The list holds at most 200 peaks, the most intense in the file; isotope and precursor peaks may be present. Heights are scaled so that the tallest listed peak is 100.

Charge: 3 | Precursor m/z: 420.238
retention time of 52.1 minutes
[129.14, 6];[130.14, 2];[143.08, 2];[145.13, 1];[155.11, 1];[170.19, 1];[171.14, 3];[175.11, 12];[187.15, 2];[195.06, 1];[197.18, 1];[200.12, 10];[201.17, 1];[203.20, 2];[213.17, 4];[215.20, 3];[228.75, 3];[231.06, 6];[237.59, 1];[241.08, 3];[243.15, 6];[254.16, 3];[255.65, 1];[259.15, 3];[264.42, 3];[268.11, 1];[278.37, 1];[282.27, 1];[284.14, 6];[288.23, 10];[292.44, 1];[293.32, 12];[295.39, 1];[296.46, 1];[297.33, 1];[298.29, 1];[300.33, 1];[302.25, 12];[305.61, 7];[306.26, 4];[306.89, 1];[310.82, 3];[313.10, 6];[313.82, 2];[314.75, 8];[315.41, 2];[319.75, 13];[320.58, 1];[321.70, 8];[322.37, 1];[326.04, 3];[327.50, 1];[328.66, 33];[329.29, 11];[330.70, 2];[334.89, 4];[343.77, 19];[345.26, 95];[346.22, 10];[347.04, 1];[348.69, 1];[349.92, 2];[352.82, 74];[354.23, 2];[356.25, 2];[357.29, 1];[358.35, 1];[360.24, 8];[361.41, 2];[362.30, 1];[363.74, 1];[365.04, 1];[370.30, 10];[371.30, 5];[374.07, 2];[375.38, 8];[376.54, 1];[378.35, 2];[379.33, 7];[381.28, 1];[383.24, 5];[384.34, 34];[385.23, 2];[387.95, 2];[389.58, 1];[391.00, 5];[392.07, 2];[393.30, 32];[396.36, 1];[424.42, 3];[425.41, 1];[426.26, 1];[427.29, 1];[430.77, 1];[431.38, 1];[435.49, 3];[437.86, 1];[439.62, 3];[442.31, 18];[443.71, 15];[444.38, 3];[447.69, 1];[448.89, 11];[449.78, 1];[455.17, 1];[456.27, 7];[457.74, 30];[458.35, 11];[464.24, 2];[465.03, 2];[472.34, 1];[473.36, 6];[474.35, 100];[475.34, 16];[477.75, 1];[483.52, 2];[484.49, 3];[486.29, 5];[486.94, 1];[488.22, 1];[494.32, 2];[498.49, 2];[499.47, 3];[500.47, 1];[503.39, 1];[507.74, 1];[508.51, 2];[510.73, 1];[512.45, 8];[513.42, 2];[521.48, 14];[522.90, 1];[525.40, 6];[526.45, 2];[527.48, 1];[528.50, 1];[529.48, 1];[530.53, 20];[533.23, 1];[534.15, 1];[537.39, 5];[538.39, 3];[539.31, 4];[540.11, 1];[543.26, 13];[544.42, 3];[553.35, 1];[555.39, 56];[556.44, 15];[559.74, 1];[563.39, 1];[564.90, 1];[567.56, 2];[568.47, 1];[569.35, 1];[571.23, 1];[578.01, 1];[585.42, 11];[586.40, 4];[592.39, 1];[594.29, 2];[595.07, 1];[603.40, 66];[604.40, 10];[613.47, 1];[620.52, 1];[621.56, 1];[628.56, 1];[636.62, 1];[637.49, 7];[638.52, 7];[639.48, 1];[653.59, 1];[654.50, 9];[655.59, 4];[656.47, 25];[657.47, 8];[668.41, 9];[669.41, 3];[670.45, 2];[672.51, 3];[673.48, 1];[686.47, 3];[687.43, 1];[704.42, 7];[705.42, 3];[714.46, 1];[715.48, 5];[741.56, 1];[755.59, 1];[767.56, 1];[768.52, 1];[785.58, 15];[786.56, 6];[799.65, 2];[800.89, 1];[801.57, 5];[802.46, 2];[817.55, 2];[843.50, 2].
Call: AKLEITEEGLR
Chance of being right: 99%
Chemical formula: C54H95N15O19; Intensity explained: 65%; Protein's organism: Mesomycoplasma hyopneumoniae; Residues the ladder does not order: A1-K2, L3-E4
Identified fragments:
* 175.11 = y1
* 200.12 = b2
* 288.23 = y2
* 293.32 = y5-H2O++
* 302.25 = y5++
* 319.75 = b6-H2O++
* 328.66 = b6++
* 343.77 = y6-H2O++
* 345.26 = y3
* 352.82 = y6++
* 384.34 = b7-H2O++
* 393.30 = b7++
* 442.31 = b4
* 448.89 = b8-H2O++
* 456.27 = y4-H2O
* 457.74 = b8++
* 474.35 = y4
* 475.34 = y4 isotope
* 521.48 = y9-H2O++
* 530.53 = y9++
* 543.26 = b10++
* 555.39 = b5
* 556.44 = b5 isotope
* 585.42 = y10-H2O++ or y5-H2O
* 603.40 = y5
* 604.40 = y5 isotope
* 656.47 = b6
* 657.47 = b6 isotope
* 704.42 = y6
* 705.42 = y6 isotope
* 785.58 = b7
* 786.56 = b7 isotope
* 817.55 = y7

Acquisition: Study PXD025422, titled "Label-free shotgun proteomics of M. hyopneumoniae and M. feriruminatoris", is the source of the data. The study covers Mesomycoplasma hyopneumoniae 232 and Mycoplasma feriruminatoris. Recorded for this sample: strain: 232; material: cells; medium: Hayflick medium without glucose with 0.5% sodium pyruvate; time: 48 h growth. Proteins were cut into peptides with trypsin. For these measurements the instrument was LTQ Orbitrap Velos and fragmentation was done by CID. Fragment m/z values are accurate only to about 0.5.